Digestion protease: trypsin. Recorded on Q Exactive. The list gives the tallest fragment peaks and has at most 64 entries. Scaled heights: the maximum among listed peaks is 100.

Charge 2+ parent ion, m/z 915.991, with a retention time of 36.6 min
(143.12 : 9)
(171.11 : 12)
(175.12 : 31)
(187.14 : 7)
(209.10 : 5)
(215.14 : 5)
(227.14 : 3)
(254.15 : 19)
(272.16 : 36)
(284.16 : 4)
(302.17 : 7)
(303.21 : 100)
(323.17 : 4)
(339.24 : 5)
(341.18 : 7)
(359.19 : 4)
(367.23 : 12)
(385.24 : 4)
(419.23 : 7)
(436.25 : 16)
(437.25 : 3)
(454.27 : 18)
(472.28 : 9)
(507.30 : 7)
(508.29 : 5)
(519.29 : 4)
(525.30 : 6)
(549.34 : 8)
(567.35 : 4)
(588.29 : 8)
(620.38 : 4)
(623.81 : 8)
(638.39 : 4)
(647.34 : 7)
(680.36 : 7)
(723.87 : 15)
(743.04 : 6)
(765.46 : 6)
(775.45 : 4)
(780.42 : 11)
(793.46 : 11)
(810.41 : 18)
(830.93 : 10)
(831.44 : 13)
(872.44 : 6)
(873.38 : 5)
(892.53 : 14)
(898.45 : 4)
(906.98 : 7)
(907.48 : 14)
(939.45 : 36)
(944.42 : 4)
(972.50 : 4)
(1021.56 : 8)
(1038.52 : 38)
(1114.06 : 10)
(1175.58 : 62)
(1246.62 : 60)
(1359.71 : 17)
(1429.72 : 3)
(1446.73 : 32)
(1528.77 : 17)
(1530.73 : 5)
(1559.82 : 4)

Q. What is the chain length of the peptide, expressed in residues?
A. 16 residues.

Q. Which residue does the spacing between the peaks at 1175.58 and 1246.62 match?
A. Measured gap 71.04 versus residue mass 71.04: a match to alanine (A).

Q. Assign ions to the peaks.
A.
175.12,y1 +R
303.21,y2 +K
519.29,y4 +TD
647.34,y5 +Q
810.41,y6 +Y
939.45,y7 +E
1038.52,y8 +V
1175.58,y9 +H
588.29,y9^2+
1246.62,y10 +A
623.81,y10^2+
1359.71,y11 +I
680.36,y11^2+
1446.73,y12 +S
723.87,y12^2+
1559.82,y13 +I
780.42,y13^2+
830.93,y14^2+ +T
171.11,b2 +GI
272.16,b3 +T
385.24,b4 +I
472.28,b5 +S
793.46,b8 +IAH
892.53,b9 +V
1021.56,b10 +E
1528.77,b14
1429.72,y12-NH3
254.15,b3-H2O
367.23,b4-H2O
454.27,b5-H2O
567.35,b6-H2O
638.39,b7-H2O
775.45,b8-H2O
143.12,a2
765.46,a8
906.98,p-H2O^2+
907.48,p-NH3^2+
187.14,int IT-CO
209.10,int AH
215.14,int IT
284.16,int TIS-H2O
302.17,int TIS
831.44,y14^2+ 13C

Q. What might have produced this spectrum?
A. GITISIAHVEYQTDKR, 99%

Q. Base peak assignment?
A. What appears at m/z 303.21 is y2, namely the last 2 residues (KR), charge 1+.

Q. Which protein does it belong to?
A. Elongation factor Tu (tuf, Q0RRS3), residues 62 to 77.